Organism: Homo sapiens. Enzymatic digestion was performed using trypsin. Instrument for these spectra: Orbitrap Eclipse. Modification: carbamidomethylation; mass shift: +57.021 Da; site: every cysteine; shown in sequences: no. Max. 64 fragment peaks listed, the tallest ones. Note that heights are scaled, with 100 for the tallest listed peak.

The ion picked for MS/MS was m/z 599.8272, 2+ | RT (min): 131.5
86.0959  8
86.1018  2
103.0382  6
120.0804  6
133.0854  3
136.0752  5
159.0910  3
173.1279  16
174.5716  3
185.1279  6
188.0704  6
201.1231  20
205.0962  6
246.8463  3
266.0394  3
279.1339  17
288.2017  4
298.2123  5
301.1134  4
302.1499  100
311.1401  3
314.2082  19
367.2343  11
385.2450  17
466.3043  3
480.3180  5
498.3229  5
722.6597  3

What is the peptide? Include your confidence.
1. SILALVDGQPW | firm

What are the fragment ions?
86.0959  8 [imm L/I]
86.1018  2 [unknown]
103.0382  6 [unknown]
120.0804  6 [unknown]
133.0854  3 [unknown]
136.0752  5 [unknown]
159.0910  3 [imm W]
173.1279  16 [a2]
174.5716  3 [unknown]
185.1279  6 [int. LA]
188.0704  6 [unknown]
201.1231  20 [b2]
205.0962  6 [y1]
246.8463  3 [unknown]
266.0394  3 [unknown]
279.1339  17 [unknown]
288.2017  4 [unknown]
298.2123  5 [int. ILA]
301.1134  4 [int. DGQ]
302.1499  100 [y2]
311.1401  3 [unknown]
314.2082  19 [b3]
367.2343  11 [b4-H2O]
385.2450  17 [b4]
466.3043  3 [unknown]
480.3180  5 [b5-H2O]
498.3229  5 [b5]
722.6597  3 [unknown]

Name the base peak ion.
m/z 302.1499 is labelled y2, which refers to the last 2 residues (PW), charge 1+.

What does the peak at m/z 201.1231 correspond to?
It is b2 at m/z 201.1231: the first 2 residues (SI), charge 1+.

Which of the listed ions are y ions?
y1 and y2.